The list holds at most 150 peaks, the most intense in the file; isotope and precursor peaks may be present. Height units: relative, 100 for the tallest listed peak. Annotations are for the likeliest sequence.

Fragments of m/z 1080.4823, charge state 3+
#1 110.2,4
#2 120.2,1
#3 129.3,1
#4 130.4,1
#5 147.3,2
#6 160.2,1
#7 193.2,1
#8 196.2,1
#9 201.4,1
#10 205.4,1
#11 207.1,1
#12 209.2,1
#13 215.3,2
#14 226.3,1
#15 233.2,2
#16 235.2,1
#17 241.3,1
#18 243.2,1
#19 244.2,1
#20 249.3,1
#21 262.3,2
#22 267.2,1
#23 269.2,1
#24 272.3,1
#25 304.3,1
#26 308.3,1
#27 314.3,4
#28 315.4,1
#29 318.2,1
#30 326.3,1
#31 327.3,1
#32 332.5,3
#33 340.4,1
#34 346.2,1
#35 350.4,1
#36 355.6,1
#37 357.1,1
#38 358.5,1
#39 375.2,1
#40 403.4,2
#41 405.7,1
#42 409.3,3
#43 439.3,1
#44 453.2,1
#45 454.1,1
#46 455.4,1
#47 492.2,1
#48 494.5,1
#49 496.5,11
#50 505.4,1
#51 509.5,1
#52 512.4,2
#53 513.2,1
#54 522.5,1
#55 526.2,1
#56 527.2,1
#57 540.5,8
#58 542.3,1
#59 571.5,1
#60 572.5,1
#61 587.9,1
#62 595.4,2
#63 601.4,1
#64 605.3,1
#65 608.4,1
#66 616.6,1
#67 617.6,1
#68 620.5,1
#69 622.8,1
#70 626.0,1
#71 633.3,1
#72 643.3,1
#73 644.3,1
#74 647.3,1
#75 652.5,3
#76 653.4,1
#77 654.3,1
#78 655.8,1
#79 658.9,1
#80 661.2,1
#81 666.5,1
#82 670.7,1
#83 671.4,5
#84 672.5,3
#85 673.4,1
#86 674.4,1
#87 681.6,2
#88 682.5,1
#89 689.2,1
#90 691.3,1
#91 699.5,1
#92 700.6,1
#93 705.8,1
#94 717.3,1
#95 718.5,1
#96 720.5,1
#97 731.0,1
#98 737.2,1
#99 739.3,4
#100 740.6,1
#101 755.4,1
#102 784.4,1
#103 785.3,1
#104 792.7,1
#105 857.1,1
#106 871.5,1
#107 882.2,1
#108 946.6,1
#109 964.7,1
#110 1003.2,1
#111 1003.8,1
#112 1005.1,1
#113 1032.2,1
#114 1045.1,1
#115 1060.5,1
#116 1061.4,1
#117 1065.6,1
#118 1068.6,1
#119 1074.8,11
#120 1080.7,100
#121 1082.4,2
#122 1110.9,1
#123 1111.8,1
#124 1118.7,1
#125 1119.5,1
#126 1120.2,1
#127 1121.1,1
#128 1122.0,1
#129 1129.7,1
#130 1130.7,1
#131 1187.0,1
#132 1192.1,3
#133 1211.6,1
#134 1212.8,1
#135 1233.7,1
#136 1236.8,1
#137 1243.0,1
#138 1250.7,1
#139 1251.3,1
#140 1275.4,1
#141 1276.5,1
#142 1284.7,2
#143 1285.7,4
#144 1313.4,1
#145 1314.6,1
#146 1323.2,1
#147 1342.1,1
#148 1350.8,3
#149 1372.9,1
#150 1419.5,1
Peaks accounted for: 110.2 = imm(H); 120.2 = imm(F); 129.3 = y1-H2O; 130.4 = y1-NH3; 147.3 = y1; 215.3 = b2-H2O; 233.2 = b2; 262.3 = y2; 304.3 = a3; 314.3 = b3-H2O; 332.5 = b3; 403.4 = b4; 409.3 = y3; 496.5 = y4; 522.5 = b5-H2O; 540.5 = b5; 595.4 = y5; 652.5 = y6; 653.4 = y6 iso1; 671.4 = b6; 739.3 = y7; 1065.6 = b18++; 1074.8 = parent-H2O+++; 1118.7 = y20++; 1192.1 = y21++; 1211.6 = y11; 1323.2 = b23++; 1350.8 = y23++; 1372.9 = b24++; 1419.5 = y24++
Candidate: MTVAHMWFDN[Deamidated]QIHEADTTENQSGVSFDK - 40% / MTVAHMWFDNQ[Deamidated]IHEADTTENQSGVSFDK - 30% / MTVAHMWFDNQIHEADTTENQSGVSFDK via the M+1 peak - 15%

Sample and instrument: The specimen is from Mus musculus. Experimental condition: material: retina; genotype: RhoP23H/WT heterozygous; health: retinitis pigmentosa model (autosomal dominant). The enzyme used for digestion was trypsin. Instrument and fragmentation method: Orbitrap Fusion Lumos, HCD. Low-resolution MS/MS; allow 0.5 m/z on fragment masses.